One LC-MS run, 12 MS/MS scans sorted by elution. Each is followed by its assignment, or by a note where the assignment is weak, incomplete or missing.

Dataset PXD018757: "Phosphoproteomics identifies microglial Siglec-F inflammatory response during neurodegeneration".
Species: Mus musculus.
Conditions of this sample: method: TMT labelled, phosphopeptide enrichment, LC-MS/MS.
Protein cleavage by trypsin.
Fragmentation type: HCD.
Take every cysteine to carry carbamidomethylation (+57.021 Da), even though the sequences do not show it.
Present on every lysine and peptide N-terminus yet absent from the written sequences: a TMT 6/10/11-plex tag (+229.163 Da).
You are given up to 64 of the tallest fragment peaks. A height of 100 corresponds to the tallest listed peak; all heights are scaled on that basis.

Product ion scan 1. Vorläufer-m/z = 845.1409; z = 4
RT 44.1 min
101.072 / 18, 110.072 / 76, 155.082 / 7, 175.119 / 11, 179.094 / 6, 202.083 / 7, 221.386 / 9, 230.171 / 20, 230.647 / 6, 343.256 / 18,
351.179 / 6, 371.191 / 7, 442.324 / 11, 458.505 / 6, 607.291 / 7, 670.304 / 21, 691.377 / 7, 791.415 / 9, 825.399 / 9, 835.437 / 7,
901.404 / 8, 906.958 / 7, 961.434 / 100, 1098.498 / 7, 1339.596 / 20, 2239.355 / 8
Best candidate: LVPRPGS(+79.97)GSSSGSSNSGSQPGSHPGSQSGSGER [very low] or LVPRPGSGSS(+79.97)SGSSNSGSQPGSHPGSQSGSGER [very low] or LVPRPGSGS(+79.97)SSGSSNSGSQPGSHPGSQSGSGER [very low] or LVPRPGSGSSS(+79.97)GSSNSGSQPGSHPGSQSGSGER [very low]
The fragments leave the site open.
Peak labels, assuming the first: imm Q at 101.072, imm H at 110.072, PG internal at 155.082, y1 at 175.119, SN internal at 202.083, intact tag at 230.171, b1 at 343.256, b2 at 442.324, y14(2+) at 670.304, b15-H3PO4(2+) at 791.415, b18-H3PO4(2+) at 906.958, y10 at 961.434, y11 at 1098.498, y14 at 1339.596

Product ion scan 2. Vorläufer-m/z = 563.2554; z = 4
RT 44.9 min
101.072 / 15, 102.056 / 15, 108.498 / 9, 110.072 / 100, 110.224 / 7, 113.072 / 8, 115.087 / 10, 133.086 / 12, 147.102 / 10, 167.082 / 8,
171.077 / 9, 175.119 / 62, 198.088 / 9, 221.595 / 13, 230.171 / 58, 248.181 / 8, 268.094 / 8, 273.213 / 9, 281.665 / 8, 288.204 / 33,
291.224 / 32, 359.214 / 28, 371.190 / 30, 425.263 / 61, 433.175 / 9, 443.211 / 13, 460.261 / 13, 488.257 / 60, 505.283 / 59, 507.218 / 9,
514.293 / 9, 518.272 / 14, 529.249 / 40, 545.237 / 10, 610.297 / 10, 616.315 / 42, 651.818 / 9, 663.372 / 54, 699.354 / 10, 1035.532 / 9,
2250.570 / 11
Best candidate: EEQTDTS(+79.97)DGESVTHHIR [medium] or EEQTDT(+79.97)SDGESVTHHIR [very low]
The fragments leave the site open.
Peak labels, assuming the first: imm Q at 101.072, imm E at 102.056, imm H at 110.072, y1 at 175.119, intact tag at 230.171, y4(2+) at 281.665, y2 at 288.204, b1 at 359.214, y3 at 425.263, a2 at 460.261, b2 at 488.257, y9(2+) at 518.272, y11-H3PO4(2+) at 610.297, b3 at 616.315, y5 at 663.372, b4-H2O at 699.354, y9 at 1035.532

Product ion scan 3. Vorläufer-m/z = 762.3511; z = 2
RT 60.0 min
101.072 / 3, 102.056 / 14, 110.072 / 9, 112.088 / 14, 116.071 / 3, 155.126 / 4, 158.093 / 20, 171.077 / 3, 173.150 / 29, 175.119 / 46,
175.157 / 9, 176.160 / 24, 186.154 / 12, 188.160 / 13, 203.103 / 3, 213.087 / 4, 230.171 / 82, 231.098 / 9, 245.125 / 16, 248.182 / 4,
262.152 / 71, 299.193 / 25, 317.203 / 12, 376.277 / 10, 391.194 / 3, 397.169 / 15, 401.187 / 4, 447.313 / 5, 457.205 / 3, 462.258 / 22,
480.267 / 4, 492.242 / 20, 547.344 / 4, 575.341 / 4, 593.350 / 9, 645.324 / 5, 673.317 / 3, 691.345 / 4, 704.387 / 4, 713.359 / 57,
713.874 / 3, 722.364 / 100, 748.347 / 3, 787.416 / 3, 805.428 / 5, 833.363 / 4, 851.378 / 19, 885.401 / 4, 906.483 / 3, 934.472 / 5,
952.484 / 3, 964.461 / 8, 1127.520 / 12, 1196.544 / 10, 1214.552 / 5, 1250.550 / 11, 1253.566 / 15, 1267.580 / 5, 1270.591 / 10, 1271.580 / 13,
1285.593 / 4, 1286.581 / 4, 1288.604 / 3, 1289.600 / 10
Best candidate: S(+79.97)YIETETESR [high]
Peak labels: imm E at 102.056, imm R-NH3 at 112.088, y1-NH3 at 158.093, y1 at 175.119, intact tag at 230.171, y2-NH3 at 245.125, y2 at 262.152, y3 at 391.194, b1 at 397.169, b2-H3PO4 at 462.258, y4 at 492.242, b3-H3PO4 at 575.341, a3 at 645.324, b3 at 673.317, b4-H3PO4 at 704.387, parent-H3PO4(2+) at 713.359, b5-H3PO4 at 805.428, y7-H2O at 833.363, y7 at 851.378, b5-H2O at 885.401, b6-H3PO4 at 934.472, y8 at 964.461, y9 at 1127.520

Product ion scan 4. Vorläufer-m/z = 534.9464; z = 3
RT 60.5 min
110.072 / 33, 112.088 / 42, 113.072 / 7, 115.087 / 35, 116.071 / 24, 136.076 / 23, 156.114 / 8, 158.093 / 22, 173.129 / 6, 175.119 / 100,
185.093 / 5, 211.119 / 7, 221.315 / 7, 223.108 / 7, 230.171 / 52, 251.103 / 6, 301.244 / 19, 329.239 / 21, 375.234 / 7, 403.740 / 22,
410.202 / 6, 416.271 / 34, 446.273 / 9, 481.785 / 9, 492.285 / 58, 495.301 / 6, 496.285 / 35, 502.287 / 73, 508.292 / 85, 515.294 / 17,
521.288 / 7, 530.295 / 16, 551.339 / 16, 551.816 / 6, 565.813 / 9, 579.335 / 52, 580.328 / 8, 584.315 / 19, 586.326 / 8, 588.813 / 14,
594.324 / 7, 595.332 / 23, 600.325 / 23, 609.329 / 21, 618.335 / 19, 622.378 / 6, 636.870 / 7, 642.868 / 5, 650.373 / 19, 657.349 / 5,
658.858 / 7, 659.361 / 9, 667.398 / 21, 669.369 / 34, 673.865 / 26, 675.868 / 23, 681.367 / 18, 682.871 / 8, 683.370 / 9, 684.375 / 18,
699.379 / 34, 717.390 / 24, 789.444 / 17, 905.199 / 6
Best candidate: VSYARPSS(+79.97)ASIR [fairly high]
Peak labels: imm R-NH3 at 112.088, imm Y at 136.076, y1-NH3 at 158.093, y1 at 175.119, PS internal at 185.093, SY-CO internal at 223.108, intact tag at 230.171, SY internal at 251.103, a1 at 301.244, b1 at 329.239, y3 at 375.234, b5(2+) at 403.740, b2 at 416.271, y4 at 446.273, parent-H3PO4(3+) at 502.287, y5-H3PO4 at 515.294, b8-H3PO4(2+) at 530.295, a3 at 551.339, b9-H3PO4(2+) at 565.813, b3 at 579.335, y11-H3PO4(2+) at 588.813, b10-H3PO4(2+) at 609.329, a4 at 622.378, b4 at 650.373, y7-H3PO4 at 699.379, b5-NH3 at 789.444

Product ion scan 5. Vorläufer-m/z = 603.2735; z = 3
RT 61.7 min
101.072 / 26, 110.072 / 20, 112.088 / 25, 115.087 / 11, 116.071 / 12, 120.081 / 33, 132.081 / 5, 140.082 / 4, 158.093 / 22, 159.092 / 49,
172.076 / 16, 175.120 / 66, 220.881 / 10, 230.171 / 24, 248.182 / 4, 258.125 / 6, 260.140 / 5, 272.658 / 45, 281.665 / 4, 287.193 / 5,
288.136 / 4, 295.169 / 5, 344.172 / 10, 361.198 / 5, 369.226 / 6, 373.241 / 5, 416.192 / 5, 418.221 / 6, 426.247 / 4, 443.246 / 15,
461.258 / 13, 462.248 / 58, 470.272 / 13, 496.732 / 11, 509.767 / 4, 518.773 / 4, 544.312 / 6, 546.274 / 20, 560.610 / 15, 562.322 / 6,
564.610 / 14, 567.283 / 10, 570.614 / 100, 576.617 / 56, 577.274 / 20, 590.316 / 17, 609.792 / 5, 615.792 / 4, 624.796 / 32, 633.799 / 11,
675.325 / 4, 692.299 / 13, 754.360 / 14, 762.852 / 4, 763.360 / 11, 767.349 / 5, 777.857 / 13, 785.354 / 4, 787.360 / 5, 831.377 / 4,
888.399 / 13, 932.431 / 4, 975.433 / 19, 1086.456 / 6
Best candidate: GSS(+79.97)FQSGRDDTWR [low] or GS(+79.97)SFQSGRDDTWR [very low]
The fragments leave the site open.
Peak labels, assuming the first: imm Q at 101.072, imm R-NH3 at 112.088, imm F at 120.081, y1-NH3 at 158.093, imm W at 159.092, y1 at 175.120, intact tag at 230.171, TW-CO internal at 260.140, b1 at 287.193, TW internal at 288.136, y2-NH3 at 344.172, y2 at 361.198, y6-NH3(2+) at 416.192, b3-H3PO4 at 443.246, y3 at 462.248, y8(2+) at 496.732, b8-H3PO4(2+) at 509.767, b9-H3PO4(2+) at 567.283, parent-H3PO4(3+) at 570.614, y4 at 577.274, b4-H3PO4 at 590.316, b10-H3PO4(2+) at 624.796, b11-H3PO4(2+) at 675.325, y5 at 692.299, y6-NH3 at 831.377, y7-NH3 at 888.399, y8-NH3 at 975.433

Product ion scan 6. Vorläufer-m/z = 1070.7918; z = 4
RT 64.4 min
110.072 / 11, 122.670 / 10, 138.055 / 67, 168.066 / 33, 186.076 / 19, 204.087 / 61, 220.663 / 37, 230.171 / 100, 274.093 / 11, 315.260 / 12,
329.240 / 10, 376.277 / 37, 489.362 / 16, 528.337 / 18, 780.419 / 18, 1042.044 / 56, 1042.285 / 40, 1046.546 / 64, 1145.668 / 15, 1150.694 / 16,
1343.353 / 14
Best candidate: LANHDEGSDDEEEET(+79.97)PKKQNTPAASTTQLK [very low] or LANHDEGS(+79.97)DDEEEETPKKQNTPAASTTQLK [very low] or LANHDEGSDDEEEETPKKQNT(+79.97)PAASTTQLK [very low]
The fragments leave the site open.
Peak labels, assuming the first: imm H at 110.072, intact tag at 230.171, a1 at 315.260, y1 at 376.277, y2 at 489.362, b3 at 528.337, b5 at 780.419, y9 at 1145.668, y15(2+) at 1150.694

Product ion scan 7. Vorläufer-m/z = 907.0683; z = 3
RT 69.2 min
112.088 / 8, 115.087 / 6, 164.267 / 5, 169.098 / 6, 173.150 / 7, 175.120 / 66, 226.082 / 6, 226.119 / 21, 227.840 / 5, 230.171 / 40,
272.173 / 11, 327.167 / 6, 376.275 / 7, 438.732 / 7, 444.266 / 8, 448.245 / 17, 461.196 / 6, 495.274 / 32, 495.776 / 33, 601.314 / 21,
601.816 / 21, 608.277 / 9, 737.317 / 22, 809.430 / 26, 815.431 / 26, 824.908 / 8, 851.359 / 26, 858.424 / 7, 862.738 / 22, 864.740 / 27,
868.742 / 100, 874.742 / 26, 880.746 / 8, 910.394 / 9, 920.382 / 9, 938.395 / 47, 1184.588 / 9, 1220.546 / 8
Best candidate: SMCENSPQTSS(+79.97)PDLSSEELRR [medium] or SMCENSPQTS(+79.97)SPDLSSEELRR [very low] or SMCENSPQT(+79.97)SSPDLSSEELRR [very low]
The fragments leave the site open.
Peak labels, assuming the first: imm R-NH3 at 112.088, y1 at 175.120, intact tag at 230.171, PQT internal at 327.167, y7(2+) at 438.732, b2 at 448.245, y8(2+) at 495.274, y8(2+) iso1 at 495.776, y10(2+) at 601.314, y10(2+) iso1 at 601.816, b3 at 608.277, b4 at 737.317, b5 at 851.359, a6 at 910.394, b6-H2O at 920.382, b6 at 938.395, y10-NH3 at 1184.588

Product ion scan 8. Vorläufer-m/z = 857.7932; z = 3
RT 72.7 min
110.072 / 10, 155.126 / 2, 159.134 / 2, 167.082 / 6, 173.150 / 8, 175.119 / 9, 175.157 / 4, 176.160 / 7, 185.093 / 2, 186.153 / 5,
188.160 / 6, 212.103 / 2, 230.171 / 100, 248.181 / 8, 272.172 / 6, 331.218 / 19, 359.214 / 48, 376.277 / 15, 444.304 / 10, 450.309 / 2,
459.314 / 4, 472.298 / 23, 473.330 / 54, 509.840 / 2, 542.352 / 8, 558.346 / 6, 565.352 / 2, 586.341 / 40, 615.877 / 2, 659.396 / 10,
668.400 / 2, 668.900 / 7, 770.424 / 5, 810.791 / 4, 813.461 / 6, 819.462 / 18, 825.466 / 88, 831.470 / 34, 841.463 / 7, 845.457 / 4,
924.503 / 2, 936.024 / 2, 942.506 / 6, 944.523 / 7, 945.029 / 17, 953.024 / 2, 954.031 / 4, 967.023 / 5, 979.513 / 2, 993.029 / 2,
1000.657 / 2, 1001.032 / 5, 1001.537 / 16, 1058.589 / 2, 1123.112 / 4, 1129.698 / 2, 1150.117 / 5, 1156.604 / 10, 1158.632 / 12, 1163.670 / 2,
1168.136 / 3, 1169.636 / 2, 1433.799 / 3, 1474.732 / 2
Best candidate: EINPSATVDSTETKS(+79.97)PK [fairly high]
Peak labels: PS-H2O internal at 167.082, PS internal at 185.093, NP internal at 212.103, intact tag at 230.171, a1 at 331.218, b1 at 359.214, y1 at 376.277, a2 at 444.304, y4-H3PO4(2+) at 450.309, TK internal at 459.314, b2 at 472.298, y2 at 473.330, y3-H3PO4 at 542.352, a3 at 558.346, y6-H3PO4(2+) at 565.352, b3 at 586.341, y7-H3PO4(2+) at 615.877, y8-H3PO4(2+) at 659.396, b5 at 770.424, b6 at 841.463, b7-H2O at 924.503, b7 at 942.506, y14-H3PO4(2+) at 944.523, y5-H3PO4 at 1000.657, b15-H3PO4(2+) at 1001.032, y6-H3PO4 at 1129.698, b9 at 1156.604

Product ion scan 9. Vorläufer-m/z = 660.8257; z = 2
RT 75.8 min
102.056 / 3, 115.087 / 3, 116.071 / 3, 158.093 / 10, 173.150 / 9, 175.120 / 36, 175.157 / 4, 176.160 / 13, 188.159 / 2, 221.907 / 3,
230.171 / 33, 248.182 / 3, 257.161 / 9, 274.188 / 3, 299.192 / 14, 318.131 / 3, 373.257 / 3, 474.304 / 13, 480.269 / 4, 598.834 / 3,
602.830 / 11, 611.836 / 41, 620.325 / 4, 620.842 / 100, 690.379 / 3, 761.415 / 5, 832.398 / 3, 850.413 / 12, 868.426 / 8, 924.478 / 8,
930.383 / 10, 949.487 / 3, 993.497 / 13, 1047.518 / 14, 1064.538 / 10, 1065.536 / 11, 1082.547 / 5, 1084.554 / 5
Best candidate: S(+79.97)YASETVVR [high]
Peak labels: imm E at 102.056, y1-NH3 at 158.093, y1 at 175.120, intact tag at 230.171, y2-NH3 at 257.161, y2 at 274.188, SET internal at 318.131, y3 at 373.257, y4 at 474.304, parent-H3PO4(2+) at 611.836, b4-H3PO4 at 620.325, y6 at 690.379, y7 at 761.415, b6-H3PO4 at 850.413, y8 at 924.478, b6-H2O at 930.383, b7-H3PO4 at 949.487

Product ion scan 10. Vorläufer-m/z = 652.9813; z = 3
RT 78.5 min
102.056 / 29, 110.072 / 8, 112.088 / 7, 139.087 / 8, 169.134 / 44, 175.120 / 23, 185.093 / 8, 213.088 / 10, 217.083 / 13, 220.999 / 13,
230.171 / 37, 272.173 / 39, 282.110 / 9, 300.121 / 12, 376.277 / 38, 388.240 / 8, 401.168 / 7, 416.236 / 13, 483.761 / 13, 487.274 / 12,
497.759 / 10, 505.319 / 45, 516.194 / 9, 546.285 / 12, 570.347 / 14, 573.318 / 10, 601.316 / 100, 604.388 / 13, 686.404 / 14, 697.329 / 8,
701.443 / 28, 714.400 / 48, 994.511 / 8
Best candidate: ADANLLTDTGTESS(+79.97)PR [low] or ADANLLT(+79.97)DTGTESSPR [very low] or ADANLLTDTGTES(+79.97)SPR [very low] or ADANLLTDT(+79.97)GTESSPR [very low]
The fragments leave the site open.
Peak labels, assuming the first: imm E at 102.056, imm R-NH3 at 112.088, y1 at 175.120, intact tag at 230.171, y2 at 272.173, a2 at 388.240, b2 at 416.236, b3 at 487.274, a4 at 573.318, b4 at 601.316, a5 at 686.404, b5 at 714.400

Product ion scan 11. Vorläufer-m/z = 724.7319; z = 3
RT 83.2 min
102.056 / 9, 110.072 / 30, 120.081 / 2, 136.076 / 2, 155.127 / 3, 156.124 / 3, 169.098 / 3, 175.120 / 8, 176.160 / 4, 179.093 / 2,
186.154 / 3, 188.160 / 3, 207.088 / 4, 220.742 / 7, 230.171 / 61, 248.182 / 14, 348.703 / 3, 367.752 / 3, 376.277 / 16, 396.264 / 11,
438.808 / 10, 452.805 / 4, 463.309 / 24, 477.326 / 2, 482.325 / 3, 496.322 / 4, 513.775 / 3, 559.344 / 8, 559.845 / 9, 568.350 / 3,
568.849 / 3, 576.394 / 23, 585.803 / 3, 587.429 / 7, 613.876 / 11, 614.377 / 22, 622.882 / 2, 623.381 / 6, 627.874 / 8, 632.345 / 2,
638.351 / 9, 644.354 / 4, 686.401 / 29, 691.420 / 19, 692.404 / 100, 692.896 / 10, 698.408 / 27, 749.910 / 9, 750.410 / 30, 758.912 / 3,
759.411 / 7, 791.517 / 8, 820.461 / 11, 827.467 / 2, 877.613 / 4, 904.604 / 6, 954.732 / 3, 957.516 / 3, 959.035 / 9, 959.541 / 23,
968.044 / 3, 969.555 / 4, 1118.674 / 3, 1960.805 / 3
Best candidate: KFGISGS(+79.97)HEDLSK [high]
Peak labels: imm E at 102.056, imm H at 110.072, imm F at 120.081, intact tag at 230.171, b2(2+) at 367.752, y1 at 376.277, b3(2+) at 396.264, b4(2+) at 452.805, y2 at 463.309, b5(2+) at 496.322, y7-H3PO4(2+) at 513.775, b7-H3PO4(2+) at 559.344, b7-H3PO4(2+) iso1 at 559.845, y3 at 576.394, y9-H3PO4(2+) at 585.803, b1 at 587.429, b8-H3PO4(2+) at 627.874, y4 at 691.420, b10-H3PO4(2+) at 749.910, b3 at 791.517, y5 at 820.461, b4 at 904.604, y6 at 957.516

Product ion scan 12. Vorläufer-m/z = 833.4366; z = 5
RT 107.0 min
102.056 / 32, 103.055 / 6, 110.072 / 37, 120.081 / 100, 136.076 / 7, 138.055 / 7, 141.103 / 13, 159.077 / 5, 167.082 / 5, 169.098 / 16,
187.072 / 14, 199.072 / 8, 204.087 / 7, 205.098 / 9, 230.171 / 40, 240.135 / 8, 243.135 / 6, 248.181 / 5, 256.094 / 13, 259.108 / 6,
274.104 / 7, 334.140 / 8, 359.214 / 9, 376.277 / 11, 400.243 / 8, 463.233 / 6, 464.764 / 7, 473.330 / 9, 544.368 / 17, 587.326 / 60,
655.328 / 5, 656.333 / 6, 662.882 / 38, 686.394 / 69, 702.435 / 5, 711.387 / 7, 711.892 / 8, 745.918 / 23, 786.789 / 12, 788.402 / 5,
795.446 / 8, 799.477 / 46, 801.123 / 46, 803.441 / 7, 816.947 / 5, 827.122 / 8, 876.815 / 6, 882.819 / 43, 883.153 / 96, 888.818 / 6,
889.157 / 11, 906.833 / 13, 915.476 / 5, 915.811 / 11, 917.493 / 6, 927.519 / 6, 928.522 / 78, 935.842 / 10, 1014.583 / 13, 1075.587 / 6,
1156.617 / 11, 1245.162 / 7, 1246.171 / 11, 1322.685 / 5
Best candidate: EIDVLEFGESAPAASKENSAAPS(+79.97)PGRPQSASPAK [fairly high]
Peak labels: imm E at 102.056, imm F at 120.081, AP-CO internal at 141.103, SA internal at 159.077, AP internal at 169.098, GE internal at 187.072, FG internal at 205.098, intact tag at 230.171, APA internal at 240.135, LE internal at 243.135, GES-H2O internal at 256.094, GES internal at 274.104, EFG internal at 334.140, b1 at 359.214, y1 at 376.277, y3 at 544.368, b3 at 587.326, y11(2+) at 662.882, b4 at 686.394, y5 at 702.435, y13-H3PO4(2+) at 745.918, b5 at 799.477, y23(3+) at 915.476, y23(3+) iso1 at 915.811, y17-H3PO4(2+) at 917.493, b6 at 928.522, y8 at 1014.583, b7 at 1075.587